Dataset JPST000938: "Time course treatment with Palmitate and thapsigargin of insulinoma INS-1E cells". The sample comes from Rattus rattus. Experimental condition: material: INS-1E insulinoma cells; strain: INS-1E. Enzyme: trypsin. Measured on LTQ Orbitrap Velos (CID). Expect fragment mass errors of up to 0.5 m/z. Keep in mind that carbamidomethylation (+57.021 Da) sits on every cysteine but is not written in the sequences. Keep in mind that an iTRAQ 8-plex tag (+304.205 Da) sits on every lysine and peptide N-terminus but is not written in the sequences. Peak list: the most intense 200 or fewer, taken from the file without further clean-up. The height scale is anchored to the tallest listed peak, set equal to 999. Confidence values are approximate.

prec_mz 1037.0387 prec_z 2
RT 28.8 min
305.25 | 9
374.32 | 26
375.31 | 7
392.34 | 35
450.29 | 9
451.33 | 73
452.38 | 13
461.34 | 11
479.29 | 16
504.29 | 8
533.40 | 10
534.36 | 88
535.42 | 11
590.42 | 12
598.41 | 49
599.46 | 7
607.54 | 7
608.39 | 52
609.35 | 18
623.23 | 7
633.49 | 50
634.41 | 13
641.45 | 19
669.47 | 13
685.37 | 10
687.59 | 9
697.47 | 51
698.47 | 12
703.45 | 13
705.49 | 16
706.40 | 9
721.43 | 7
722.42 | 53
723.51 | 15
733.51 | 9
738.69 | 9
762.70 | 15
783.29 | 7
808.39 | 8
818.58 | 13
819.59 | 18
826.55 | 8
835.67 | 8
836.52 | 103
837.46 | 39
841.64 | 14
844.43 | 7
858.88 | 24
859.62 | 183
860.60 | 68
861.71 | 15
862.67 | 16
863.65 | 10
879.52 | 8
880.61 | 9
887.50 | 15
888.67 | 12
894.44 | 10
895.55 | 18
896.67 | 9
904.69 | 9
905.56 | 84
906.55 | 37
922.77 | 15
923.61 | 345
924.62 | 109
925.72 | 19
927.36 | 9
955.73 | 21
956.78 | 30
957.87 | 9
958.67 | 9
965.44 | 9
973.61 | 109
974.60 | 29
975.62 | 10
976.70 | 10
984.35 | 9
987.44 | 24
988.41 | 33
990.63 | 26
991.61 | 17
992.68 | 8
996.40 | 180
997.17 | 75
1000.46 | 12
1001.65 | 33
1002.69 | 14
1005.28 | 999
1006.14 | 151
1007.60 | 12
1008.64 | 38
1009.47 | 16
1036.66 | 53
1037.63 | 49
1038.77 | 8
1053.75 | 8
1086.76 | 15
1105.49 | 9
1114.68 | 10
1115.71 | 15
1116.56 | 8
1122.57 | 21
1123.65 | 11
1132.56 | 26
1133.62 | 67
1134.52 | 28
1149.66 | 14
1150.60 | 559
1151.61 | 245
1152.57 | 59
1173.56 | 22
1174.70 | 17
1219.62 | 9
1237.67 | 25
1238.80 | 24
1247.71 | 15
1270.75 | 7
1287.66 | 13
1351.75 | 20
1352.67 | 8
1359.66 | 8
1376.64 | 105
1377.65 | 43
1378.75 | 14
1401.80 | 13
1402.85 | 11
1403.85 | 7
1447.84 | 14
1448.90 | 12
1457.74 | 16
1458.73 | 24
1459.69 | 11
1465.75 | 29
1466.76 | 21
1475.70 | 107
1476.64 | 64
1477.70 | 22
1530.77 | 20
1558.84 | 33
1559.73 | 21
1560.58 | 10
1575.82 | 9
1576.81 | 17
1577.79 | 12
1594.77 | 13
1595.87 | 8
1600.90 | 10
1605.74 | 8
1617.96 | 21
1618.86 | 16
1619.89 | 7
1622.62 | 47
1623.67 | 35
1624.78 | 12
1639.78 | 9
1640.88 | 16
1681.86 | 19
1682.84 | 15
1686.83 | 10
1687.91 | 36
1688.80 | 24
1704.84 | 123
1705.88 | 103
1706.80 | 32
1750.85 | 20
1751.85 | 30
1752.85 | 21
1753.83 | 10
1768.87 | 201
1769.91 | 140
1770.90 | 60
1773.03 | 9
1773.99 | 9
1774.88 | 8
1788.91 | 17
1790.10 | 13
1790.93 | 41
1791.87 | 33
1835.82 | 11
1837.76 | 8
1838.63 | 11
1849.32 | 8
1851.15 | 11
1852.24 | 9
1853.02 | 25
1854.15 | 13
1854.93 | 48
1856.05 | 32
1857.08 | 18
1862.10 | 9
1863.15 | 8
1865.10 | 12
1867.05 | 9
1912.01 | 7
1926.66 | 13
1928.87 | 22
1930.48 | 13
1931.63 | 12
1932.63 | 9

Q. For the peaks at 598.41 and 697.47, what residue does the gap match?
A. The step is 99.06; valine (V) has residue mass 99.07 and matches it.

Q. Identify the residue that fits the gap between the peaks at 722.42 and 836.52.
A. It works out to 114.10, which fits asparagine (N) (residue mass 114.04).

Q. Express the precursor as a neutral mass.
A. (m/z − 1.00728) × 2 = 2072.063 Da.

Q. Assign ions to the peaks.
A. 598.41: y2 +M(ox)K, 697.47: y3 +V, 923.61: y5 +PE, 1237.67: y8 +SLN, 1465.75: y10 +NN, 392.34: b1 +S, 608.39: b3 +SE, 722.42: b4 +N, 836.52: b5 +N, 1376.64: b10, 1475.70: b11 +V, 1622.62: b12 +M(ox), 1458.73: b11-NH3, 1008.64: a7, 1122.57: a8, 905.56: y5-H2O or b6-H2O, 1150.60: y7 or b8, 599.46: y2 iso1, 609.35: b3 iso1, 698.47: y3 iso1, 723.51: b4 iso1, 837.46: b5 iso1, 924.62: y5 iso1, 1238.80: y8 iso1, 1377.65: b10 iso1, 1459.69: b11-NH3 iso1, 1466.76: y10 iso1, 1476.64: b11 iso1, 1623.67: b12 iso1

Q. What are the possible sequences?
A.
* SSENNSLNPEVM(ox)K, probability 99%

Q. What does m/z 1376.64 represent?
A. Peak m/z 1376.64 -> b10: the first 10 residues (SSENNSLNPE), charge 1+.

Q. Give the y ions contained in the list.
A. y2, y3, y5, y8 and y10.

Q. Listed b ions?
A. b1, b3, b4, b5, b10, b11 and b12.

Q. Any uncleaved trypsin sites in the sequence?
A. Zero.